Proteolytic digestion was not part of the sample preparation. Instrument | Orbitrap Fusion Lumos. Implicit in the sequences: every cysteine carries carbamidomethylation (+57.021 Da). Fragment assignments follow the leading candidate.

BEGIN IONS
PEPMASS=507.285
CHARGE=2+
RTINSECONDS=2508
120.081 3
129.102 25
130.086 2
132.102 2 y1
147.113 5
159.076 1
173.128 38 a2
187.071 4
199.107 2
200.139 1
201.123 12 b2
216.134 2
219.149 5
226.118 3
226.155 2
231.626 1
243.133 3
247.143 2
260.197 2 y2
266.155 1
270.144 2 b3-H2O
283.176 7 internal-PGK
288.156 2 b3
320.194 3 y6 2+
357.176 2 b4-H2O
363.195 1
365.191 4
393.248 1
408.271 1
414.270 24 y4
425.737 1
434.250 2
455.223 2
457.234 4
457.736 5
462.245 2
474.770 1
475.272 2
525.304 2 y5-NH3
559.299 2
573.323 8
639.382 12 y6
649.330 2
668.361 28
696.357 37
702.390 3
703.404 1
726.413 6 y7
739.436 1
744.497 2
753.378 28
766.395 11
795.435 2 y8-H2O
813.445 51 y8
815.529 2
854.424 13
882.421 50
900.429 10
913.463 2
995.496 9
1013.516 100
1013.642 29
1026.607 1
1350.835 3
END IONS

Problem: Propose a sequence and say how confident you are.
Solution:
* SISSPQPGKL (0.99)

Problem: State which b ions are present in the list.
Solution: b2 and b3.